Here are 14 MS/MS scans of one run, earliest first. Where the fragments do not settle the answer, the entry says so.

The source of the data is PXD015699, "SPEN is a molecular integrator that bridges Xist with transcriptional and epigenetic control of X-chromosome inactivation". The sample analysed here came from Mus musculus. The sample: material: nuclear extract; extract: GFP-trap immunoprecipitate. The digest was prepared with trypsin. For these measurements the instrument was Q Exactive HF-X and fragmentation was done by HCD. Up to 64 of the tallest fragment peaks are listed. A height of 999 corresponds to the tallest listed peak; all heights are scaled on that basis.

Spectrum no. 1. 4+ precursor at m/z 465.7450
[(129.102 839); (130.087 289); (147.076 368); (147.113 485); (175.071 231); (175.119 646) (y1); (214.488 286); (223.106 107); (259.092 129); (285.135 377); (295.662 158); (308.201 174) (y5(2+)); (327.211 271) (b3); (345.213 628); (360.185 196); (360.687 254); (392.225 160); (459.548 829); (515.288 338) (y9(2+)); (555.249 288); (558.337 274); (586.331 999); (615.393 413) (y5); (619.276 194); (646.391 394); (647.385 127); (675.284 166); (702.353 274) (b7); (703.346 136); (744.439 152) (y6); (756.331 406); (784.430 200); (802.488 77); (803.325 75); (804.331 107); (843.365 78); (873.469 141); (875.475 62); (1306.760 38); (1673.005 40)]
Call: RGISSSNEGVEEPSKKR
Probability correct: 0.90
Monoisotopic mass: 1858.9497 Da; Source protein: CDKN2A-interacting protein (Cdkn2aip, Q8BI72); Species: Mus musculus

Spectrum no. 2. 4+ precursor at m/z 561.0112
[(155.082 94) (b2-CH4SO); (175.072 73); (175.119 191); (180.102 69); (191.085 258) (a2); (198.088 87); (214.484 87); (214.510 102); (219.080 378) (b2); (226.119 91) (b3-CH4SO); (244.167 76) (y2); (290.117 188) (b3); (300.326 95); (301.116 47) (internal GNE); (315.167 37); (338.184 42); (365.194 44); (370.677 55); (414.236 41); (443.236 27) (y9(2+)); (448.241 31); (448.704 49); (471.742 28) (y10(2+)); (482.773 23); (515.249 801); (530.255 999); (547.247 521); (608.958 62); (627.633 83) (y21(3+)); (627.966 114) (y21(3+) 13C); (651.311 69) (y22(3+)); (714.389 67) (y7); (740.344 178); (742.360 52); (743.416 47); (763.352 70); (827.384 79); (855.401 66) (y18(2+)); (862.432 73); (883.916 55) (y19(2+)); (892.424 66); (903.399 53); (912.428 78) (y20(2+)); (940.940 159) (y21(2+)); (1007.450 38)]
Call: M(+15.99)AAAGGGGGGGRYYGGGNEGGRAPK
Probability correct: 0.90
Monoisotopic mass: 2240.0141 Da; Source protein: Heterogeneous nuclear ribonucleoprotein L (Hnrnpl, Q8R081); Species: Mus musculus

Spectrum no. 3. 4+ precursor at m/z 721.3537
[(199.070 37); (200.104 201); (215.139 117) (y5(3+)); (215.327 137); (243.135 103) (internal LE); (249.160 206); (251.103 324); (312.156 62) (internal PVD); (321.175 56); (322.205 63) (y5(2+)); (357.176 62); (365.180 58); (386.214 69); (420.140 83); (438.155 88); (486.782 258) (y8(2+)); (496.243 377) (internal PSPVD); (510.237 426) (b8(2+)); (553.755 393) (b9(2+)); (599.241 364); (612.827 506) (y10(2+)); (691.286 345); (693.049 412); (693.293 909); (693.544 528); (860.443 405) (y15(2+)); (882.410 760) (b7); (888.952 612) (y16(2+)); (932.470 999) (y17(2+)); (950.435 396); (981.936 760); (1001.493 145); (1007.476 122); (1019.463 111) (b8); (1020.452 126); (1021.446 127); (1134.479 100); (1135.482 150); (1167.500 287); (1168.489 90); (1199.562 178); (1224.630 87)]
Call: RTGYEQFHSGPSPVDHDSLESKRPR
Probability correct: 0.90
Monoisotopic mass: 2881.3856 Da; Source protein: Nuclear receptor corepressor 1 (Ncor1, Q5RIM6); Species: Mus musculus

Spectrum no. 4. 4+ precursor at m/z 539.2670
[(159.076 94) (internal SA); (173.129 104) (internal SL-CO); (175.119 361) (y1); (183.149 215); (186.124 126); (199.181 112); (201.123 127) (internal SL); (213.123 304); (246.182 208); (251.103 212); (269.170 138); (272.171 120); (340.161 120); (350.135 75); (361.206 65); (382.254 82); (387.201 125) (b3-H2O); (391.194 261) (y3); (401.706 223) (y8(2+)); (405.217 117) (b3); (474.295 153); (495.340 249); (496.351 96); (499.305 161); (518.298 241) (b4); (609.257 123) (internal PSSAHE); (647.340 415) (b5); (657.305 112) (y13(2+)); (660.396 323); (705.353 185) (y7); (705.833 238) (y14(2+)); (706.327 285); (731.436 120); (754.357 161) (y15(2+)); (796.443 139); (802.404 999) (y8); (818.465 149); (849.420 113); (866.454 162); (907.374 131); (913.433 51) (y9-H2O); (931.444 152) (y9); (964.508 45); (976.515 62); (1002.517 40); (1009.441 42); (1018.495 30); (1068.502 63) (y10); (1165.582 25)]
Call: KFEIEPPSSAHEPGGSLSER
Probability correct: 0.99
Monoisotopic mass: 2153.0389 Da; Source protein: Transcription factor 20 (Tcf20, Q9EPQ8); Species: Mus musculus
Further peaks fit a co-eluting peptide: GKPQNLSASASVLDVK (3+), giving b2 186.124, y2 246.182, y3 361.206, y4 474.295, y6 660.396, y8 818.465

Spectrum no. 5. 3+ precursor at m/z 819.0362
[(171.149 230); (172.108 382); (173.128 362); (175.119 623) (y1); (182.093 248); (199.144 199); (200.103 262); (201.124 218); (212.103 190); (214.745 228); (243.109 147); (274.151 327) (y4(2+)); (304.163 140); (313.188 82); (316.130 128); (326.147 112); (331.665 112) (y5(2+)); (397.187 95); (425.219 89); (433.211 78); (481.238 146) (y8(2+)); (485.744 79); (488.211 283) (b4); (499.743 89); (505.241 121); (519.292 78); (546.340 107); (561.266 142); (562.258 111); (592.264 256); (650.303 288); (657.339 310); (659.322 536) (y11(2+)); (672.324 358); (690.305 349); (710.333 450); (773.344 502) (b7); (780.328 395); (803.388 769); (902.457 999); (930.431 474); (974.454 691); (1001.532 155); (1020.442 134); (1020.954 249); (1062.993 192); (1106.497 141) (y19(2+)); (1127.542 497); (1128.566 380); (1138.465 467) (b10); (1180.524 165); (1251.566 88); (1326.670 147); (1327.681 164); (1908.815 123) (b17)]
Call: SREDAVDYSDINEVAEDESRR
Probability correct: 0.90
Monoisotopic mass: 2454.0895 Da; Source protein: Transcription initiation factor TFIID subunit 1 (Taf1, Q80UV9); Species: Mus musculus
Further peaks fit a co-eluting peptide: VVNQGTGKDLDPNNVVIEQEER (3+), giving b2 199.144, y2 304.163, b3 313.188, y4 561.266, y5 690.305, y6 803.388, y7 902.457, y8 1001.532, y11 1326.670

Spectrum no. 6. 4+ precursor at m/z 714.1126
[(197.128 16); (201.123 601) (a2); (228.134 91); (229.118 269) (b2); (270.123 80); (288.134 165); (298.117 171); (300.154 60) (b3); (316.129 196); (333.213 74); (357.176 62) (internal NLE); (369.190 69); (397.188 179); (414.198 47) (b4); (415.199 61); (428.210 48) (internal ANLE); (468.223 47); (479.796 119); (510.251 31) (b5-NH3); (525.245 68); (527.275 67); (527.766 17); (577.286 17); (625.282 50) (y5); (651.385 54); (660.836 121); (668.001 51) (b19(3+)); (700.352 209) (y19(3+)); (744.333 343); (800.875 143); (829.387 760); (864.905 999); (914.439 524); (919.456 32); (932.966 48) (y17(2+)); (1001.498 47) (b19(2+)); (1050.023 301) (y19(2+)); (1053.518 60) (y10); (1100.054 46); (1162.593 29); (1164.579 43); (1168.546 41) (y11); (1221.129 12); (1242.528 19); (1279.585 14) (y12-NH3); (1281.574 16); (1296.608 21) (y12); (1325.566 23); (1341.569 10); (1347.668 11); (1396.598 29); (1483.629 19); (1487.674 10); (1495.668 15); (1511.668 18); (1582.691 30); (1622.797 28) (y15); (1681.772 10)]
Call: DLANLEVPHELPTKQDGSGVKGYEEK
Probability correct: 0.90
Monoisotopic mass: 2852.4192 Da; Source protein: Transcriptional repressor p66-beta (Gatad2b, Q8VHR5); Species: Mus musculus

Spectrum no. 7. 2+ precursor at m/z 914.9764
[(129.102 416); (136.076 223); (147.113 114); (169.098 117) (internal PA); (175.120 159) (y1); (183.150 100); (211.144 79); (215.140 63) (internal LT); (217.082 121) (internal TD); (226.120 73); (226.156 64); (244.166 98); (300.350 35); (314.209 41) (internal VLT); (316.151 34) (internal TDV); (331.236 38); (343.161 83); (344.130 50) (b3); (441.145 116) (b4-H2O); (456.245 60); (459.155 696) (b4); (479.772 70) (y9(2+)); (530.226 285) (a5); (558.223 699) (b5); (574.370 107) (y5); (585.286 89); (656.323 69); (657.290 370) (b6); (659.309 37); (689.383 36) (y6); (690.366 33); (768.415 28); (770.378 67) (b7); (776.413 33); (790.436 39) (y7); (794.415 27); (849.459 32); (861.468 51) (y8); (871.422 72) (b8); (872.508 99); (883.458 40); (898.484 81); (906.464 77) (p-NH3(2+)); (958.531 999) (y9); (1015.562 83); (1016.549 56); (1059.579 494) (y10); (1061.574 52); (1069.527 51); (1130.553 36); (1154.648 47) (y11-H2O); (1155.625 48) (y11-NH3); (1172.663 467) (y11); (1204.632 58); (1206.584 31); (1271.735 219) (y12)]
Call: (-17.03)-QMTDVVLTPATDALKSR
Probability correct: 0.99
Monoisotopic mass: 1827.9400 Da; Source protein: Nuclear pore complex protein Nup93 (Nup93, Q8BJ71); Species: Mus musculus

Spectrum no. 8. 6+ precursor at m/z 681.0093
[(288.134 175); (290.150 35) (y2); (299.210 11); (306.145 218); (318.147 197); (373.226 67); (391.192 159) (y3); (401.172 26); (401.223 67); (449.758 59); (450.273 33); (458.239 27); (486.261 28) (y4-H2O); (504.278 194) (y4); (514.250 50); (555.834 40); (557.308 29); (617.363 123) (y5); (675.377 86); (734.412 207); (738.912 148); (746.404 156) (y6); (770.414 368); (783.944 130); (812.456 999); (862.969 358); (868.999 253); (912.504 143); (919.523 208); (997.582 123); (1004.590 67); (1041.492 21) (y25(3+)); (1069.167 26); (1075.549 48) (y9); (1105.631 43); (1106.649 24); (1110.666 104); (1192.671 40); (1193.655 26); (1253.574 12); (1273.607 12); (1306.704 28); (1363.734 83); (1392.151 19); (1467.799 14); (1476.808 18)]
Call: LFVGGIKEDTEEHHLRDYFEEYGKIDTIEIITDR
Probability correct: 0.60
Further peaks fit a co-eluting peptide: M(+15.99)AVTFIGNSTAIQELFKR (3+), giving b3 318.147, y8 1004.590, y9 1105.631, y10 1192.671, y11 1306.704, y12 1363.734, y13 1476.808

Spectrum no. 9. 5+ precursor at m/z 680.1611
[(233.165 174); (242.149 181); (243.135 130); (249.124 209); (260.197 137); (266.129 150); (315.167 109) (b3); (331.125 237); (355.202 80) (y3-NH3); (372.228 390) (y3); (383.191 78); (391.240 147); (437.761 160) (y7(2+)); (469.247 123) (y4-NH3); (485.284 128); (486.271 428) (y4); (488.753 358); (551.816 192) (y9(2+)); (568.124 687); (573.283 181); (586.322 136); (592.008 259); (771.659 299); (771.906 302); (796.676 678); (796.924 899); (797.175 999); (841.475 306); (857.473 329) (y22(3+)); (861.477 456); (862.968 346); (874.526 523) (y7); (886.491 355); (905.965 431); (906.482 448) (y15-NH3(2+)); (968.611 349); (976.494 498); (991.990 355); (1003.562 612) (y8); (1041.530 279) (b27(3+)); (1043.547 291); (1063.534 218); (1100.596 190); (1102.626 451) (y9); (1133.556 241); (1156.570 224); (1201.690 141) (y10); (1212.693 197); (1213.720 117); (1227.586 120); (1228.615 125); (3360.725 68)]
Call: NVTFEHVKGVEEAKQELQEVVEFLKNPQK
Probability correct: 0.90
Monoisotopic mass: 3395.7725 Da; Source protein: ATP-dependent zinc metalloprotease YME1L1 (Yme1l1, O88967); Species: Mus musculus

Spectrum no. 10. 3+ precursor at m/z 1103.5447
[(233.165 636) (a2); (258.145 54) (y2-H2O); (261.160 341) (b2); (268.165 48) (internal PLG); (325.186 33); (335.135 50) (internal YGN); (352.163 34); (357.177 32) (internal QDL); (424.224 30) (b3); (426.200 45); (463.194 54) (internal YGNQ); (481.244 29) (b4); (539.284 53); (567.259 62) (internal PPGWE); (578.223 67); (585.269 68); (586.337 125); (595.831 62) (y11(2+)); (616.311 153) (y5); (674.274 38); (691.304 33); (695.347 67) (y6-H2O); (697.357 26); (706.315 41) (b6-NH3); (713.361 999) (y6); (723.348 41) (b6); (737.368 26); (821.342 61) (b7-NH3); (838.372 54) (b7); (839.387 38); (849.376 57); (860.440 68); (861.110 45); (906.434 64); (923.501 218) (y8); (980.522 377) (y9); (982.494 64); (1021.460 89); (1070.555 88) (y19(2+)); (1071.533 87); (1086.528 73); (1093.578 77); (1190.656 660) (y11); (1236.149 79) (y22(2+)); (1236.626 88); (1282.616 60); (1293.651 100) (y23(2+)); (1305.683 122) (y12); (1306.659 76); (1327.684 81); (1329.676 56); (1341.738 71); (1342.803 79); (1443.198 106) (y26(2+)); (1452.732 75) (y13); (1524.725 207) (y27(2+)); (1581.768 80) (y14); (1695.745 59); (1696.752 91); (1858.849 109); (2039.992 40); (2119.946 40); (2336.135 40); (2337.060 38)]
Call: FIYGNQDLFATSQNKEFDPLGPLPPGWEK
Probability correct: 0.99
Monoisotopic mass: 3307.6190 Da; Source protein: E3 ubiquitin-protein ligase Itchy (Itch, Q8C863); Species: Mus musculus

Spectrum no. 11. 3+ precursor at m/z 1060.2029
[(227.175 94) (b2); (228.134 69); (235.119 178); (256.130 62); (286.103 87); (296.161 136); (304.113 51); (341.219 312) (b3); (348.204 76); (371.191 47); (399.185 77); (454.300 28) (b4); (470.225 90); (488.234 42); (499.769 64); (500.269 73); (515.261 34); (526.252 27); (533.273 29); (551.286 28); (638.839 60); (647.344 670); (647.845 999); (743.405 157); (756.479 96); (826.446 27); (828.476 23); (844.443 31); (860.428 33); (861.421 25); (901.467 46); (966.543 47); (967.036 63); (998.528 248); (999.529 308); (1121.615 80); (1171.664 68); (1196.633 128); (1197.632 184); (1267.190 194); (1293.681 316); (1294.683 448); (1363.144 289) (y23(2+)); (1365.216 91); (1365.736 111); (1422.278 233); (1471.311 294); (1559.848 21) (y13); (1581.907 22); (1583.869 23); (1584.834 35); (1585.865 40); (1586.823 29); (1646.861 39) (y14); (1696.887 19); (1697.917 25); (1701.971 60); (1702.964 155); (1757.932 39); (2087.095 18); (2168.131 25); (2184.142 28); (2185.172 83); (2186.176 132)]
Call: IINLPVDDFNEMMSKEQFNEAQLALIR
Probability correct: 0.60

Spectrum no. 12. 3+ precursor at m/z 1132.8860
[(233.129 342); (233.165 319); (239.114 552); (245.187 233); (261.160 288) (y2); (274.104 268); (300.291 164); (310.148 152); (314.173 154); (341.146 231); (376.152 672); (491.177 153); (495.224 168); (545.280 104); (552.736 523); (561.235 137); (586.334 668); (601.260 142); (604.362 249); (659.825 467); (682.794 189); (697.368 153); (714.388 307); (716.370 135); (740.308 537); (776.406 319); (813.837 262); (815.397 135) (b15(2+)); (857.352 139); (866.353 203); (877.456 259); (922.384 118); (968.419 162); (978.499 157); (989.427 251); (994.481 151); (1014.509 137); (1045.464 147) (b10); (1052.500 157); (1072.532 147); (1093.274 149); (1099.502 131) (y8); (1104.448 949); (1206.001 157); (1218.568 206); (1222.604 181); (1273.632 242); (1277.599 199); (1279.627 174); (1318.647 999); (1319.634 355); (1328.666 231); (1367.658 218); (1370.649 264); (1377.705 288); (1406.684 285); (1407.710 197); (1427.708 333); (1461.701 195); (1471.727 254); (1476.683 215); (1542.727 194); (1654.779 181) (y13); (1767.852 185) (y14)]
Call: GASAGREWTEQETLLLLEALEMYKDDWNK
Probability correct: 0.60

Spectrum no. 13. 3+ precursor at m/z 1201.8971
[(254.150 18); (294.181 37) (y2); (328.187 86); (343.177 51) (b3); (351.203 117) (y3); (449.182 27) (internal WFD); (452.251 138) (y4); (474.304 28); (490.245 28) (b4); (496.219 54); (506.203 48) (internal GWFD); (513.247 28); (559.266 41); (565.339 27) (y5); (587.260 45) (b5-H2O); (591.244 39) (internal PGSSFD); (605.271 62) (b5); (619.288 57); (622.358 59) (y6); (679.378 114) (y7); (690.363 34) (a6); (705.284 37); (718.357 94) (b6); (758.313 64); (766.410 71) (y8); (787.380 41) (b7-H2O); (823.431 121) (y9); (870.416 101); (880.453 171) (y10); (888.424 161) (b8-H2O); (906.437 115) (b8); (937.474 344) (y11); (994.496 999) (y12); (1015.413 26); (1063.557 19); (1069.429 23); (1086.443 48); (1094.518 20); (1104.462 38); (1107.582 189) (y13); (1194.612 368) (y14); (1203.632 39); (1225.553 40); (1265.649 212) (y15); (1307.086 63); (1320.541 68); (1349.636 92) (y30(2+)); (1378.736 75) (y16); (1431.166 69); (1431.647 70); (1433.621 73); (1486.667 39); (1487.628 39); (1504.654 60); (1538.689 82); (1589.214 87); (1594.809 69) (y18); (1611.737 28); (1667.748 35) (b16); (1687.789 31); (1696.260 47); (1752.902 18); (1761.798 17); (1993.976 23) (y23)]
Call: VGWFDLSTPGSSFDNGPSSASELASLGGGGSGGLTGFK
Probability correct: 0.99
Monoisotopic mass: 3602.6801 Da; Source protein: Regulation of nuclear pre-mRNA domain-containing protein 2 (Rprd2, Q6NXI6); Species: Mus musculus

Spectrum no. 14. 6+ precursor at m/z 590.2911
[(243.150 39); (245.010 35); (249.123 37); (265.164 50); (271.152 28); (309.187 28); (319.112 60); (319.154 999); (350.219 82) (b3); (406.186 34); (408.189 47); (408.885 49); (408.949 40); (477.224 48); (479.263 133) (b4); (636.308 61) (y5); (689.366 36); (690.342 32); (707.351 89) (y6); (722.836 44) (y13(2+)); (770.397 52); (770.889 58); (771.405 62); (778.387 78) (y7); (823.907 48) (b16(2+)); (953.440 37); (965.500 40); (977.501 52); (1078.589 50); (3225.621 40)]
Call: VHIEIGPDGRVTGEADVEFATHEEAVAAMSKDR
Probability correct: 0.60